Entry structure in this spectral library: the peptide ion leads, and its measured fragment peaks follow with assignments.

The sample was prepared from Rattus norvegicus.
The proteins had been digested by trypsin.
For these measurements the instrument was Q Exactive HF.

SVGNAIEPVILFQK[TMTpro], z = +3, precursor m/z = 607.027
BEGIN PEAKS
110.071 (73)
116.071 (69)
120.081 (926) <Imm-F>
159.113 (469) <a2>
165.102 (75)
169.133 (133) <int(PV-CO)>
172.072 (64) <int(GN)>
187.108 (124) <b2>
196.060 (83)
197.128 (186) <int(PV)>
227.103 (53) <int(EP)>
230.170 (108)
233.165 (91)
243.109 (104) <int(GNA)>
276.134 (83) <int(FQ)>
305.214 (167) <tag ion>
310.213 (141) <int(PVI)>
388.288 (92)
393.250 (54)
394.172 (69)
411.199 (98) <b5-H2O>
412.182 (79) <b5-NH3>
418.298 (88)
423.297 (52) <int(PVIL)>
429.209 (112) <b5>
439.254 (52) <int(IEPV)>
451.320 (1000) <y1>
452.283 (72)
497.271 (62)
525.264 (57) <b6-NH3>
542.293 (61) <b6>
546.357 (80)
561.368 (122) <y2-H2O>
562.351 (452) <y2-NH3>
579.379 (673) <y2>
615.379 (153)
618.341 (107)
633.389 (282)
653.325 (55) <b7-H2O>
654.308 (108) <b7-NH3>
671.336 (133) <b7>
691.410 (54)
704.463 (61)
709.421 (95) <y3-NH3>
714.447 (171)
726.447 (725) <y3>
730.423 (56)
731.425 (138)
732.458 (439)
768.390 (58) <b8>
831.526 (130)
839.531 (267) <y4>
844.507 (65)
850.435 (58) <b9-NH3>
867.457 (219) <b9>
888.547 (362)
952.608 (89)
952.615 (76) <y5>
980.541 (103) <b10>
1116.660 (65)
1120.730 (95)
1148.729 (63)
1148.738 (63) <y7>
1331.821 (62)
END PEAKS
Reliability: 99%

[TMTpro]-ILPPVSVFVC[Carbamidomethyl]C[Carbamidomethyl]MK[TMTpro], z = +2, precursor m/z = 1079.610
BEGIN PEAKS
136.076 (45)
230.170 (116)
233.180 (56)
256.166 (39)
294.181 (54) <int(PPV)>
299.171 (45)
305.214 (224) <tag ion>
381.213 (43) <int(PPVS)>
388.288 (69)
390.304 (299) <a1>
418.298 (876) <b1>
451.320 (490) <y1>
480.250 (50)
480.282 (54) <int(PPVSV)>
503.388 (76) <a2>
530.380 (43)
531.383 (891) <b2>
566.347 (90)
582.360 (94) <y2>
618.371 (42)
619.374 (107)
623.369 (200)
627.351 (80) <int(PPVSVF)>
628.435 (44) <b3>
710.401 (131)
711.405 (156)
726.419 (96)
742.391 (136) <y3>
775.439 (48)
823.485 (61)
824.488 (142)
824.557 (65) <b5>
831.453 (38)
847.472 (44)
850.484 (54)
902.421 (344) <y4>
911.589 (46) <b6>
937.572 (69)
960.496 (197)
1001.490 (173) <y5>
1009.653 (40)
1010.658 (47) <b7>
1031.533 (584)
1061.636 (124)
1130.602 (522)
1148.559 (273) <y6>
1157.726 (51) <b8>
1200.636 (523)
1247.628 (77) <y7>
1256.794 (40) <b9>
1334.659 (167) <y8>
1363.699 (145)
1420.719 (146)
1466.695 (123)
1471.712 (81)
1491.759 (104)
1530.781 (175) <y10>
1562.794 (60)
1627.833 (1000) <y11>
1740.918 (101) <y12>
1860.955 (68)
1997.071 (76)
2000.081 (74)
2003.089 (58)
END PEAKS
Reliability: 99%